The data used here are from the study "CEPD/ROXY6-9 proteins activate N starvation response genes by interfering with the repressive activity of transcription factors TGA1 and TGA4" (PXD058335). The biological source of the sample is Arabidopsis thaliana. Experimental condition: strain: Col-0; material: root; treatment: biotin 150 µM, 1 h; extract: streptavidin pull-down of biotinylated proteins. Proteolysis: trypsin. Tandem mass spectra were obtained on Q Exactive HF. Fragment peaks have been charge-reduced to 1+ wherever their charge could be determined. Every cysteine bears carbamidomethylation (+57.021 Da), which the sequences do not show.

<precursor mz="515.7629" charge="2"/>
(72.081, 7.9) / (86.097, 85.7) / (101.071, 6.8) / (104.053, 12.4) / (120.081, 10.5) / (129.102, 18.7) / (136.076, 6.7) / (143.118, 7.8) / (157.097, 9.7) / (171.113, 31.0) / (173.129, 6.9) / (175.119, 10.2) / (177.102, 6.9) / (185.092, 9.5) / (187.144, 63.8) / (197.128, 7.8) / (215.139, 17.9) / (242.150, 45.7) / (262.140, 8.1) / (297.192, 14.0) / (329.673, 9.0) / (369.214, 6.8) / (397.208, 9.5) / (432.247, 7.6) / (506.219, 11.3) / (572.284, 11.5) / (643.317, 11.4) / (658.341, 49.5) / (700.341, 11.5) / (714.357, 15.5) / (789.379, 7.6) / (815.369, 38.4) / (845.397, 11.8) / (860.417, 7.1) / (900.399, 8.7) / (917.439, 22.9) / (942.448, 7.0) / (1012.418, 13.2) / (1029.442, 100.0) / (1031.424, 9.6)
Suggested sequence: LGAMPEGLKD 0.99
PTMs: none | Formula: C44H75N11O15S | Calculated mass: 1029.5165 Da | Precursor error: -5.1 ppm | Share of listed intensity explained: 40% | Backbone bonds with an ion: 6 of 9 | Measured neutral mass: 1029.511 Da | Residues the ladder does not order: P5-E6, G7-L8, K9-D10
Ion assignments: immonium L/I = 86.10, immonium M = 104.05, a2 = 143.12, b2 = 171.11, b3 = 242.15, y2 = 262.14, y6²⁺ = 329.67, internal PEGL = 397.21, y4 = 432.25, y6 = 658.34, y7 = 789.38, y8 = 860.42, y9 = 917.44